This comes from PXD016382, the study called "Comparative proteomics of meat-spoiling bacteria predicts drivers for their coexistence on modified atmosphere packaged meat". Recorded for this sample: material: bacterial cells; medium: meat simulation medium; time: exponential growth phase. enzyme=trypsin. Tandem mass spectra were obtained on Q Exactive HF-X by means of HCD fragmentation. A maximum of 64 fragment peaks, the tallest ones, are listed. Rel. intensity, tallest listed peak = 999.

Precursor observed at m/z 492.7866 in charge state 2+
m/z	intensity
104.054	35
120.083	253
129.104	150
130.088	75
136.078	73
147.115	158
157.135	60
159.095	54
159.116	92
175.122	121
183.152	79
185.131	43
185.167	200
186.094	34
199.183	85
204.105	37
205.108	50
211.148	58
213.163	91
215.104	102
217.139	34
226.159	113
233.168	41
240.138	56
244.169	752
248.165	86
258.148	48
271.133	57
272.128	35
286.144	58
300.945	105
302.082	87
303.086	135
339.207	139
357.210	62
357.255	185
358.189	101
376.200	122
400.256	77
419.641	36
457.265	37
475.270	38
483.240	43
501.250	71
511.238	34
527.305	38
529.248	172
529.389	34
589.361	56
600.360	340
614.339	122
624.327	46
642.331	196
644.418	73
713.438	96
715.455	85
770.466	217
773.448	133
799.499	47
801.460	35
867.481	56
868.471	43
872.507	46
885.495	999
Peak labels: 147.115 = y1; 244.169 = y2; 357.255 = y3; 600.360 = y5; 713.438 = y6; 770.466 = y7; 885.495 = y8; 215.104 = b2; 272.128 = b3; 129.104 = y1-H2O; 130.088 = y1-NH3; 226.159 = y2-H2O; 868.471 = y8-NH3; 183.152 = int LP-CO; 211.148 = int LP; 286.144 = int N[+0.9840]GL; 159.095 = imm W
First choice: VN[+0.9840]GLGWLPK [0.99]
Modifications: deamidation on N2; Precursor error: +14.8 ppm; Bond coverage: 7 of 8; Precursor neutral mass: 983.559 Da; Order not fixed by the main ion series: G5-W6